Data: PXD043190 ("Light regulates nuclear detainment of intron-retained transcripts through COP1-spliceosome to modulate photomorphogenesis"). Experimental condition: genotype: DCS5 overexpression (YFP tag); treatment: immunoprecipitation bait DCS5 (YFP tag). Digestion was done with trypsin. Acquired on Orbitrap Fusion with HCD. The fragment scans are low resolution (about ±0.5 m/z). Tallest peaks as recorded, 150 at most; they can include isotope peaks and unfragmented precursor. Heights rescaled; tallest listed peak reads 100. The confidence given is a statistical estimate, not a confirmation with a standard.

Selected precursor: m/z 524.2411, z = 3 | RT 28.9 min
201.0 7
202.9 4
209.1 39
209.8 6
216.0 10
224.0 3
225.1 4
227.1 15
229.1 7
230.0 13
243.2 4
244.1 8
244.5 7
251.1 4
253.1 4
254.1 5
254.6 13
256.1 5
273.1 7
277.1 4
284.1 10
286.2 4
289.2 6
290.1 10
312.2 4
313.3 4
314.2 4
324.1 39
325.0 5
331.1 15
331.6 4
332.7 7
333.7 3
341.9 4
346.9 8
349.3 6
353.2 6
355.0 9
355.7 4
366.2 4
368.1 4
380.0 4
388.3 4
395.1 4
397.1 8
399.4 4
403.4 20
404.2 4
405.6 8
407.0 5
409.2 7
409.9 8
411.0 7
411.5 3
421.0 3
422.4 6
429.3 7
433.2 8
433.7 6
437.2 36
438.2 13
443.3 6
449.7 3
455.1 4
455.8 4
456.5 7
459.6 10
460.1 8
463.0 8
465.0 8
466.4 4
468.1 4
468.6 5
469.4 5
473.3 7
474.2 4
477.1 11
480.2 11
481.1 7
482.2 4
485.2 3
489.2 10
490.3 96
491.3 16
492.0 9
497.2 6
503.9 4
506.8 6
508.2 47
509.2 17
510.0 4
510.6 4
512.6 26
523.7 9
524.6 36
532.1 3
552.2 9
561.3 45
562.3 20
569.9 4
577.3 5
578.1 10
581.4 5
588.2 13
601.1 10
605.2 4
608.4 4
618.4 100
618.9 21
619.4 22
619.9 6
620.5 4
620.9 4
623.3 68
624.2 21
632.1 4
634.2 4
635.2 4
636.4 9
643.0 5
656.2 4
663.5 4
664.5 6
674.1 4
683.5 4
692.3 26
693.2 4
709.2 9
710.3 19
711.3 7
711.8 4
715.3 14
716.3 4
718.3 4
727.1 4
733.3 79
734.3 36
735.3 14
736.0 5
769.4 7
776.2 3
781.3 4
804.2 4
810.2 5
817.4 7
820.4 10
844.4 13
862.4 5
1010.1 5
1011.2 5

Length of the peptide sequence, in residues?
Residues: 15.

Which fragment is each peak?
b2	209.1
b5^2+	254.6
y2	290.1
b3	324.1
b4	437.2
b4 13C	438.2
b9^2+	477.1
y4	490.3
y4 13C	491.3
b5	508.2
b5 13C	509.2
y5	561.3
y5 13C	562.3
y6	618.4
b6	623.3
b7-H2O	692.3
b7-H2O 13C	693.2
b7	710.3
b7 13C	711.3
y7-H2O	715.3
y7	733.3
y7 13C	734.3
y8-NH3	844.4

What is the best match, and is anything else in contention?
AHDLADSQDGASIDR
Reliability: 99%

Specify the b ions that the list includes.
b2, b3, b4, b5, b6, b7 and b9.

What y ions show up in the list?
y2, y4, y5, y6 and y7.